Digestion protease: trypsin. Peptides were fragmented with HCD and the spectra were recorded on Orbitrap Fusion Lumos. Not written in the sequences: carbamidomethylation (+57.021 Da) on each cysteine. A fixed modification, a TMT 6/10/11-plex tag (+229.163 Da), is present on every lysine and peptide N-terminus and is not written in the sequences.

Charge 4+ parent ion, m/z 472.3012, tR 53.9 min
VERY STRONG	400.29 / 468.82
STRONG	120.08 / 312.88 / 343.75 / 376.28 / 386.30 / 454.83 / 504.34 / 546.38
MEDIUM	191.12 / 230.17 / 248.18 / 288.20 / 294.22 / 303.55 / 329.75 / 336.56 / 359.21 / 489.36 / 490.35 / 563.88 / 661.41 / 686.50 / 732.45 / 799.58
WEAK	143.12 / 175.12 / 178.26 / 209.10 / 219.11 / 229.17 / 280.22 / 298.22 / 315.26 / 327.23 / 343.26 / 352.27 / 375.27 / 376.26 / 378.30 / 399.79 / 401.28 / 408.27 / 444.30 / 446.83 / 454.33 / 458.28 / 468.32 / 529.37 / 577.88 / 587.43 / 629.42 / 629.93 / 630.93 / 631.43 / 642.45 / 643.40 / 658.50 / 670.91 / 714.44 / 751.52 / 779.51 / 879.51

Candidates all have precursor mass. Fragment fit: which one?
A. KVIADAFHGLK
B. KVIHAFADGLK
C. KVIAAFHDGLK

(B)

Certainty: confident
Labelled peaks: 120.08 = Imm-F | 191.12 = internal-AF-CO | 209.10 = internal-HA | 219.11 = internal-AF | 230.17 = tag ion | 294.22 = b1^2 | 312.88 = b4^3 | 336.56 = b5^3 | 343.75 = b2^2 | 376.28 = y1 | 400.29 = b3^2 | 468.82 = b4^2 | 489.36 = y2 | 504.34 = b5^2 | 546.38 = y3 | 577.88 = b6^2 | 587.43 = b1 | 643.40 = y4-H2O | 658.50 = a2 | 661.41 = y4 | 670.91 = b8^2 | 686.50 = b2 | 714.44 = y5-H2O | 732.45 = y5 | 799.58 = b3 | 879.51 = y6